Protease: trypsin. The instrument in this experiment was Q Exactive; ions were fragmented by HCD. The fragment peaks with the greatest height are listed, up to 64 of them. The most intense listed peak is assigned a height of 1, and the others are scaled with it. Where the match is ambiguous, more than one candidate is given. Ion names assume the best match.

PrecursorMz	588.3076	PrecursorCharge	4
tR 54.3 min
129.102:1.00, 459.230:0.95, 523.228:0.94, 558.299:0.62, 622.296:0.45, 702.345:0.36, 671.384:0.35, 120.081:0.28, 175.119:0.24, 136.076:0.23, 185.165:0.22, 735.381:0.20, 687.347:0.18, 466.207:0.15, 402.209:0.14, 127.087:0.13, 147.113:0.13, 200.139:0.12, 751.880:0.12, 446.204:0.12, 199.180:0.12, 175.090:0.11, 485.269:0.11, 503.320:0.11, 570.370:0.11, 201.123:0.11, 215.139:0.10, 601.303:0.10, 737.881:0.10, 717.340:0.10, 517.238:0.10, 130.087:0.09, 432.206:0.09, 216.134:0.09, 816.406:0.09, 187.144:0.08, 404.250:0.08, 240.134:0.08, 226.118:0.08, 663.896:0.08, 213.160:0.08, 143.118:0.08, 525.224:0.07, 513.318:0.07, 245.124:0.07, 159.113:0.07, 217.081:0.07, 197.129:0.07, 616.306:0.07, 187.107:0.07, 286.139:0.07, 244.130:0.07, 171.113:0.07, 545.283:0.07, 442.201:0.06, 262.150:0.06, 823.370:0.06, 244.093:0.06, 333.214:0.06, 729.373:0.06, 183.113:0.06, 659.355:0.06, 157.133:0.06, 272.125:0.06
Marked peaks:
- y1, 175.119
- y2, 262.150
- y4, 466.207
- y5, 523.228
- y6, 622.296
- y7, 735.381
- b4, 446.204
- b5, 517.238
- b7, 687.347
- b14++, 702.345
- b15++, 751.880
- y2-NH3, 245.124
- y4-CH4SO, 402.209
- y5-CH4SO, 459.230
- y6-CH4SO, 558.299
- y7-CH4SO, 671.384
- a2, 175.090
- a7, 659.355
- int(DAG), 244.093
- int(GDV), 272.125
- int(IGD), 286.139
- int(SKSE), 432.206
Sequence: AMKDAGISKSEIGDVILVGGM(ox)SR (98%)
PTMs: oxidation on M21
Calculated monoisotopic mass: 2349.2032 Da
Precursor error: -0.8 ppm
Share of listed intensity explained: 53%
Cleavages seen: 11 of 22
Stretches of unproven order: A1-D4, G6-I7, S8-D14, G20-M21